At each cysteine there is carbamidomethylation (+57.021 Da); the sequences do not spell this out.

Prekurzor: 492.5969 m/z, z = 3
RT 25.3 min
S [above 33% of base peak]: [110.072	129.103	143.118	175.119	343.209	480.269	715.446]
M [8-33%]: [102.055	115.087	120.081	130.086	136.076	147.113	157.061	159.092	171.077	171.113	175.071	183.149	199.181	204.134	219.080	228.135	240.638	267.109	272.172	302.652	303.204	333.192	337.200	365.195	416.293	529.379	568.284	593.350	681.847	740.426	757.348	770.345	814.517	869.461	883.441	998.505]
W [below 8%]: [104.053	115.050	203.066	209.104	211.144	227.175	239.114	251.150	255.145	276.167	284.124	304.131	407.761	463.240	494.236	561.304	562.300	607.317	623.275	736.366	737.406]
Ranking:
#1 IGGLHEEFIHAPR - confident
Formula: C67H102N20O18
Monoisotopic mass: 1474.7681 Da
Mass error: +0.5 ppm
Intensity explained: 56%
Backbone bonds with an ion: 12 of 12
From protein: Aspartyl aminopeptidase (EmuJ_001083400, A0A068YIJ3)
Residues: 871-883
Species: Echinococcus multilocularis
Neutral mass: 1474.769 Da
Order taken from the database: none
Assignments: 102.06 imm. E | 110.07 imm. H | 115.05 internal GG | 120.08 imm. F | 143.12 a2 | 171.11 b2 | 175.12 y1 | 209.10 internal HA | 228.14 b3 | 239.11 internal HE-CO | 240.64 y4 2+ | 251.15 internal LH | 255.15 y2-NH3 | 267.11 internal HE | 272.17 y2 | 343.21 y3 | 365.20 internal GGLH | 463.24 y4-NH3 | 480.27 y4 | 568.28 y9 2+ | 593.35 y5 | 607.32 b6 | 681.85 y12 2+ | 736.37 b7 | 740.43 y6 | 869.46 y7 | 883.44 b8 | 998.51 y8

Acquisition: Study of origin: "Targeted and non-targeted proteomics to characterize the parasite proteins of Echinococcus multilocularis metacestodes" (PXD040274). Source organism: Echinococcus multilocularis. Experimental condition: material: metacestode vesicle tissue; method: nanoLC C18, Q Exactive, data-dependent label-free. The sample was digested using trypsin. Ions fragmented via HCD.